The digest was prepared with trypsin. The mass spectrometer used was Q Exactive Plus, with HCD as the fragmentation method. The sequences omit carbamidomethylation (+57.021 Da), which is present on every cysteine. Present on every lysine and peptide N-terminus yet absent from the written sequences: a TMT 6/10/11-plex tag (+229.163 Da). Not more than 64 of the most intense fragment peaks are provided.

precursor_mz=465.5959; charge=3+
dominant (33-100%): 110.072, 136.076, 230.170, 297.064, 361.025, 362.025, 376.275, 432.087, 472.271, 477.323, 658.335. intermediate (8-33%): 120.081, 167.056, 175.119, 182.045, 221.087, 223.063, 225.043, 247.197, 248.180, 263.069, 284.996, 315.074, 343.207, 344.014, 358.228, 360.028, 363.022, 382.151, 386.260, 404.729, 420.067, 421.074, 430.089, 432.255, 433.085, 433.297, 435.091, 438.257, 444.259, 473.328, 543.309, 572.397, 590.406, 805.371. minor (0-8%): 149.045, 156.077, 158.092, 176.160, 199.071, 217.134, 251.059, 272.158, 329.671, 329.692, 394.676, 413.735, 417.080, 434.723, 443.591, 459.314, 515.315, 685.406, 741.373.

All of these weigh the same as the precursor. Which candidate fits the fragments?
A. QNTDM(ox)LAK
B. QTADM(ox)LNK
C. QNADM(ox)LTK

Pick C, QNADM(ox)LTK. For the b and y ions, the match counts are 3 for A, 2 for B and 8 for C.

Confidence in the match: near certain
Ions assigned: 376.275 (y1); 477.323 (y2); 590.406 (y3); 358.228 (b1); 472.271 (b2); 543.309 (b3); 658.335 (b4); 805.371 (b5); 459.314 (y2-H2O); 572.397 (y3-H2O); 741.373 (b5-CH4SO); 515.315 (a3); 444.259 (prec-CH4SO+++); 230.170 (cleaved tag)